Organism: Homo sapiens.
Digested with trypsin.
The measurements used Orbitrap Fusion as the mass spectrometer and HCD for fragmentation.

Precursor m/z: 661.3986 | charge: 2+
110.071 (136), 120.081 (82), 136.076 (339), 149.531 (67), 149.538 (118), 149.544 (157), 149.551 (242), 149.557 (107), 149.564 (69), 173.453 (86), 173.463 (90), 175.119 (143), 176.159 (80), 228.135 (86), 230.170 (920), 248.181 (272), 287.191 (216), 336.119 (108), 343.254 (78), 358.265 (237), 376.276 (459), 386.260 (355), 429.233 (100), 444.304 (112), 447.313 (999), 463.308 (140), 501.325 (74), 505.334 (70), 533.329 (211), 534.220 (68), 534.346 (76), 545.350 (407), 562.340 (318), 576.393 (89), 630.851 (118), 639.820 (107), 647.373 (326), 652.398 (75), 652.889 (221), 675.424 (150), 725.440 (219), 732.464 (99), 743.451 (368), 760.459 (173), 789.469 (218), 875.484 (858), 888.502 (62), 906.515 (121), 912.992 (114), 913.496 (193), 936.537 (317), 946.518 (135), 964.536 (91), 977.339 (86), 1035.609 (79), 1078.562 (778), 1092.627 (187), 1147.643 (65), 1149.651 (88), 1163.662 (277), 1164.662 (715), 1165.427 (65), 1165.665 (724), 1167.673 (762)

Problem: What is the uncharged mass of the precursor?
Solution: First m/z − 1.00728, then × 2: 1320.783 Da.

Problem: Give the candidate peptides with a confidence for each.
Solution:
* [+229.1629]-GVFNIDAK[+229.1629] [99%]

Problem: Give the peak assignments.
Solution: F immonium (120.081) | tag ion (230.170) | b1 (287.191) | a2 (358.265) | y1 (376.276) | b2 (386.260) | y2 (447.313) | a3 (505.334) | b3 (533.329) | y3 (562.340) | b4 (647.373) | precursor-H2O²⁺ (652.398) | precursor-NH3²⁺ (652.889) | y4 (675.424) | a5 (732.464) | b5 (760.459) | y5 (789.469) | b6 (875.484) | y6 (936.537) | b7 (946.518) | y7 (1035.609)

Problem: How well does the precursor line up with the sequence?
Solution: +1.4 ppm, based on a calculated m/z of 661.3976.

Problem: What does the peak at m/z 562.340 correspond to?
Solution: The signal at m/z 562.340 corresponds to y3, namely the last 3 residues (DAK), charge 1+.